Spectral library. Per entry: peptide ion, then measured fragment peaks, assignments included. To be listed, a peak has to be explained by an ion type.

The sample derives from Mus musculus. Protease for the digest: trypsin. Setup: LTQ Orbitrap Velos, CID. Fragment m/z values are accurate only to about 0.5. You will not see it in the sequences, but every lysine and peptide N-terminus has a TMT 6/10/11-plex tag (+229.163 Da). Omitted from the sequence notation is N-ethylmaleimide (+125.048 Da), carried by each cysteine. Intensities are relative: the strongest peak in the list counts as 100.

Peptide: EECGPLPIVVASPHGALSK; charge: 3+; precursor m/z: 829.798
(463.31 18.1) "y2" | (469.91 30.5) "y7++ or y12+++" | (540.94 49.8) "b7++" | (548.95 14.2) "y9++" | (576.56 38.4) "y3"
(597.47 38.2) "b8++" | (647.09 94.5) "b9++" | (696.52 13.3) "b10++" | (704.48 51.1) "y5" | (705.49 21.0) "y5 isotope"
(752.99 17.9) "y13++" | (773.25 14.1) "b4" | (809.34 16.7) "y14++" | (815.02 14.5) "b13-H2O++" | (841.51 28.3) "y6"
(877.67 16.3) "y16-H2O++" | (892.74 20.9) "b14++" | (921.14 26.7) "b15++" | (938.54 93.1) "y7" | (939.55 48.3) "y7 isotope"
(956.57 25.1) "b16++" | (983.40 100.0) "b6" | (984.41 51.5) "b6 isotope" | (1013.17 28.9) "b17++" | (1025.61 26.4) "y8"
(1026.54 21.4) "y8 isotope" | (1047.70 17.1) "b18-H2O++" | (1096.59 27.5) "y9" | (1097.59 17.1) "y9 isotope" | (1193.56 22.3) "b8"
(1292.62 21.6) "b9" | (1293.66 21.4) "b9 isotope" | (1549.75 16.7) "b12"
Match confidence: 0.99

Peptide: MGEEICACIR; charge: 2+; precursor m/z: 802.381
(333.25 23.7) "a1" | (361.08 28.8) "b1" | (547.31 63.7) "b3" | (648.38 21.3) "a4" | (676.30 63.4) "b4"
(789.48 78.6) "b5" | (790.48 32.9) "b5 isotope" | (793.51 73.9) "parent-H2O++" | (815.41 31.8) "y5" | (928.39 71.8) "y6"
(1017.41 33.8) "b6" | (1057.57 72.7) "y7" | (1088.36 86.6) "b7" | (1243.53 100.0) "y9" | (1244.48 23.8) "y9 isotope"
(1316.42 75.6) "b8" | (1429.59 47.5) "b9"
Match confidence: 0.99

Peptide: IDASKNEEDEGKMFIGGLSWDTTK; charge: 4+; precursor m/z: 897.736
(376.29 10.3) "y1" | (477.32 11.0) "y2" | (578.46 33.1) "y3" | (673.44 19.1) "b8++" | (693.46 29.8) "y4"
(731.04 57.6) "b9++" | (761.52 32.8) "b14+++" | (799.34 47.2) "b15+++" | (818.43 22.1) "b16+++" | (837.25 33.7) "b17+++"
(875.04 61.0) "b18+++" | (879.56 24.1) "y5" | (880.51 14.5) "y5 isotope" | (966.52 37.4) "y6" | (1000.47 20.1) "y14++"
(1004.62 100.0) "b21+++" | (1038.04 21.1) "b22+++" | (1044.51 36.9) "y22+++" | (1055.63 22.3) "y15-H2O++" | (1064.61 53.7) "y15++"
(1082.71 18.8) "y23+++" | (1122.06 21.9) "y16++" | (1132.67 31.6) "b14-H2O++" | (1312.10 13.4) "b18++"
Match confidence: 0.99

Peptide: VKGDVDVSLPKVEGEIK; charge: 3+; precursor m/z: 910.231
(489.38 19.3) "y2" | (629.84 35.4) "b8++" | (675.39 31.4) "y4" | (677.64 27.5) "b9-H2O++" | (679.33 62.0) "y8++"
(686.51 26.5) "b2 or b9++" | (829.00 76.7) "y11++" | (858.65 51.8) "b4" | (957.51 16.9) "b5" | (963.48 38.3) "b12++"
(1022.54 21.7) "y15++" | (1027.84 56.6) "b13++" | (1072.64 100.0) "b6" | (1073.60 49.2) "b6 isotope" | (1120.89 54.9) "b15++"
(1177.68 46.7) "b16++" | (1200.87 25.8) "y16++" | (1258.64 16.4) "b8" | (1357.73 33.8) "y8" | (1358.73 28.0) "y8 isotope"
(1371.71 24.0) "b9"
Match confidence: 0.99

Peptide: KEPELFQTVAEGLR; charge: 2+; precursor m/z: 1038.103
(345.27 13.4) "y3" | (587.48 39.2) "b1" | (588.29 16.8) "b1 isotope" | (688.55 23.0) "a2" | (716.52 100.0) "b2"
(717.51 35.0) "b2 isotope" | (801.76 26.5) "b10++" | (866.31 15.2) "b11++" | (942.63 17.8) "b4" | (1020.57 42.6) "y9"
(1359.75 60.6) "y12" | (1471.71 18.1) "y13-NH3" | (1488.72 21.0) "y13"
Match confidence: 0.99